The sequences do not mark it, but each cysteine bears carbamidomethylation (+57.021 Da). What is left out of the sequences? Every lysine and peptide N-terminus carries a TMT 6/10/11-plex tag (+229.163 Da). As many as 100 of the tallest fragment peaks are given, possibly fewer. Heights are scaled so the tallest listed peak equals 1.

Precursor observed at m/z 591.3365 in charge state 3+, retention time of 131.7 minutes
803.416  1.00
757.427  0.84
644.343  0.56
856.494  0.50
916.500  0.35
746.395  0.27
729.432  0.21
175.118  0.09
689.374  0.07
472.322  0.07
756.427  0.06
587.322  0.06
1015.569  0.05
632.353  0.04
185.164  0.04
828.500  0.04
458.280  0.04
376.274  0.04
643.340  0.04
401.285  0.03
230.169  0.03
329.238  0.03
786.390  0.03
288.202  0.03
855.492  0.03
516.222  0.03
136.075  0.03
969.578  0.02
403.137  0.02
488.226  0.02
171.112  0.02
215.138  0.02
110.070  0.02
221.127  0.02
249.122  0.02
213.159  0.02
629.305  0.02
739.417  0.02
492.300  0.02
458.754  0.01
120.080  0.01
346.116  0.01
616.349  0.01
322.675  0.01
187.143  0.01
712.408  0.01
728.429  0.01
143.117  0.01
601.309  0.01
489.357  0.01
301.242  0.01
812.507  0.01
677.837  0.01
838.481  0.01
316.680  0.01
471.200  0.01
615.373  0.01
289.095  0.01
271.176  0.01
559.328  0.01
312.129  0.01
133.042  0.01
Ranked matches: {"VEEGIVLGGGCALLR": "99%"}
Chemical formula: C74[13C]4H135N20[15N]O23S
Theoretical neutral mass: 1770.9865 Da
Backbone bonds with an ion: 14 of 14
Protein match: 60 kDa heat shock protein, mitochondrial (A0ABI7YC12)
Residues: 422-436
Specificity: one end was not made by the enzyme
Fragment ions: y1 175.118; y2 288.202; y3 401.285; y4 472.322; y5 632.353; y5^2 316.680; y6 689.374; y7 746.395; y8 803.416; y9 916.500; y9^2 458.754; y10 1015.569; b1 329.238; b2 458.280; b3 587.322; b4 644.343; b5 757.427; b6 856.494; b7 969.578; y2-NH3 271.176; y8-NH3 786.390; b5-H2O 739.417; b6-H2O 838.481; a1 301.242; a3 559.328; a4 616.349; a5 729.432; a6 828.500; int(GI-CO) 143.117; int(GI) 171.112; int(IV-CO) 185.164; int(IV) 213.159; int(GCA) 289.095; int(GGCA) 346.116; Imm-C(cam) 133.042; intact tag 230.169

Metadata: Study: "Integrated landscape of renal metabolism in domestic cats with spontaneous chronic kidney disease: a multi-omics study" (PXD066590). Sample species: Felis catus. Sample details: material: kidney cortex. The digesting enzyme was trypsin. Data were collected on Orbitrap Fusion Lumos.